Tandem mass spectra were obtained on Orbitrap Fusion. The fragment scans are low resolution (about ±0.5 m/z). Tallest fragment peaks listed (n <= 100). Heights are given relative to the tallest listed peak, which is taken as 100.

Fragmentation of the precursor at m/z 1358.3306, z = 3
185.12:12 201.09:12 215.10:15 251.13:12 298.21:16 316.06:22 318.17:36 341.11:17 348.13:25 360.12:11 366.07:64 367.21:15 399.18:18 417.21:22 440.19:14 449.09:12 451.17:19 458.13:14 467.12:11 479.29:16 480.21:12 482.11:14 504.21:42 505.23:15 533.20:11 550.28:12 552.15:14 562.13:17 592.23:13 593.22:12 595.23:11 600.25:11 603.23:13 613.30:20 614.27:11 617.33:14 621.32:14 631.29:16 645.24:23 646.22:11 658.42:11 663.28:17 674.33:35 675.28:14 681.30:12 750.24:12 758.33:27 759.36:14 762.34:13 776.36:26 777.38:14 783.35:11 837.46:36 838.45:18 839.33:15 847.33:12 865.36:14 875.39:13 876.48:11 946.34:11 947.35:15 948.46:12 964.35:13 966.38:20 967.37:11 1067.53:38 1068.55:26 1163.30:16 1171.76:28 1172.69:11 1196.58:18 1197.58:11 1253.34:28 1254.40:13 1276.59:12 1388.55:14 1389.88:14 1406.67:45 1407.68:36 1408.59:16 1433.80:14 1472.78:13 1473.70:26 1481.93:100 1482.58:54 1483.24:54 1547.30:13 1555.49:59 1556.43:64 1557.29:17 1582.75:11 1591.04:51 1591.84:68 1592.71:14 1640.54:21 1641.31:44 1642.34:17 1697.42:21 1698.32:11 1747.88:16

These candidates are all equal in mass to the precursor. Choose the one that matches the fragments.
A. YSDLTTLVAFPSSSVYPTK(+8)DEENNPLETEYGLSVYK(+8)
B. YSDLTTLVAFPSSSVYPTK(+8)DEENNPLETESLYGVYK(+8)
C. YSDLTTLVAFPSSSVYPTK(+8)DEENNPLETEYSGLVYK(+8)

Answer: A

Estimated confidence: confident, 99%
Fragment assignments: 318.17 (y2), 417.21 (y3), 504.21 (y4), 617.33 (y5), 674.33 (y6), 837.46 (y7), 966.38 (y8), 1067.53 (y9), 1196.58 (y10), 1406.67 (y12), 1171.76 (y20++), 1253.34 (y21++), 1389.88 (y24++), 1481.93 (y26++), 1555.49 (y27++), 1591.04 (y28++), 1640.54 (y29++), 251.13 (b2), 366.07 (b3), 479.29 (b4), 681.30 (b6), 399.18 (y3-H2O), 663.28 (b6-H2O), 776.36 (b7-H2O), 875.39 (b8-H2O), 451.17 (a4), 367.21 (b3 M+1), 505.23 (y4 M+1), 675.28 (y6 M+1), 777.38 (b7-H2O M+1), 838.45 (y7 M+1), 967.37 (y8 M+1), 1068.55 (y9 M+1), 1197.58 (y10 M+1), 1407.68 (y12 M+1)